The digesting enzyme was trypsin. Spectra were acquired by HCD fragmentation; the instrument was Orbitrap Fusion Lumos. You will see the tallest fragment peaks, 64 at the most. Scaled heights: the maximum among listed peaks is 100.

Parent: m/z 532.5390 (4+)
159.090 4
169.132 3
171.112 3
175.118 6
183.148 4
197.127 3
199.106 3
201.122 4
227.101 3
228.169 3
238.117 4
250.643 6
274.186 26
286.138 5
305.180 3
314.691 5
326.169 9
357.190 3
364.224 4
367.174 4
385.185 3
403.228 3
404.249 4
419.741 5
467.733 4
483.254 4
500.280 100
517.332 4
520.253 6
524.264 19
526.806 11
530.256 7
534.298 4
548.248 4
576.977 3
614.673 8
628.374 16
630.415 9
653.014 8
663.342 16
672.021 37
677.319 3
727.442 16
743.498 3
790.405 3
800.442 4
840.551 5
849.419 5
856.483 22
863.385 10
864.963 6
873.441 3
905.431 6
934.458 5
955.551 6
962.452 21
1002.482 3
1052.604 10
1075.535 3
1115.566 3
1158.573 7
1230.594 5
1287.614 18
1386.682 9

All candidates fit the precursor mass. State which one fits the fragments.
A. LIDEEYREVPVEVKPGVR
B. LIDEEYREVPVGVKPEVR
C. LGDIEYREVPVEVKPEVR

(C)

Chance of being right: 99%
Ion assignments:
m/z 169.132: VP-CO internal
m/z 171.112: b2
m/z 175.118: y1
m/z 197.127: VP internal
m/z 199.106: PE-CO internal
m/z 227.101: PE internal
m/z 228.169: VK internal
m/z 250.643: y4++
m/z 274.186: y2
m/z 286.138: b3
m/z 314.691: y5++
m/z 326.169: EVP internal
m/z 364.224: y6++
m/z 403.228: y3
m/z 419.741: y7-H2O++
m/z 483.254: y4-NH3
m/z 500.280: y4
m/z 526.806: y9++
m/z 576.977: y14+++
m/z 614.673: y15+++
m/z 628.374: y5
m/z 653.014: y16+++
m/z 672.021: y17+++
m/z 727.442: y6
m/z 800.442: y13++
m/z 856.483: y7
m/z 864.963: y14++
m/z 955.551: y8
m/z 1052.604: y9
m/z 1075.535: b9